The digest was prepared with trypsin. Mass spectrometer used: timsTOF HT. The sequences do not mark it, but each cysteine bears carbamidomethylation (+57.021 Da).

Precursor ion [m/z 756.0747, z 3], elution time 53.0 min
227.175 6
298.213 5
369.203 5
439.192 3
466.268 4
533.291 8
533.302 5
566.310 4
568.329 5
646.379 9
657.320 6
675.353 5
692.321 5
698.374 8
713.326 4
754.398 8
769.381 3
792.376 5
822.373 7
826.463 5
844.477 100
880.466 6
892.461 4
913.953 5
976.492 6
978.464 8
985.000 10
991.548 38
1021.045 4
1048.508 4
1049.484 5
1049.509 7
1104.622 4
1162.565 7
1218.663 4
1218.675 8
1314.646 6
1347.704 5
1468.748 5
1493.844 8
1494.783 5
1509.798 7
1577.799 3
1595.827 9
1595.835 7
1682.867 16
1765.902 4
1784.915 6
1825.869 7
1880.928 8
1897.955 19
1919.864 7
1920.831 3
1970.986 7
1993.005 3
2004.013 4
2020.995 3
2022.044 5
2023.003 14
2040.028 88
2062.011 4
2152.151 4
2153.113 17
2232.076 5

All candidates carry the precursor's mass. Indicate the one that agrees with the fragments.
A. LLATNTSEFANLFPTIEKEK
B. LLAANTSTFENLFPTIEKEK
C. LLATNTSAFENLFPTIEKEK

Option B: LLAANTSTFENLFPTIEKEK. The b and y ion matches total 12 for A, 18 for B and 14 for C.

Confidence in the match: near certain, 99%
Ions assigned: 844.477 (y7) | 2040.028 (y18) | 991.548 (y8) | 1897.955 (y16) | 2153.113 (y19) | 1682.867 (y14) | 2023.003 (y18-NH3) | 985.000 (y17²⁺) | 646.379 (y5) | 1218.675 (y10) | 533.291 (y4) | 1880.928 (y16-NH3) | 698.374 (int PTIEKE) | 1162.565 (b11) | 1595.835 (y13) | 976.492 (y17-NH3²⁺) | 227.175 (b2) | 826.463 (y7-H2O) | 1494.783 (y12) | 1347.704 (y11) | 298.213 (b3) | 466.268 (b5-NH3) | 892.461 (y15²⁺) | 1765.902 (y15-H2O) | 1104.622 (y9)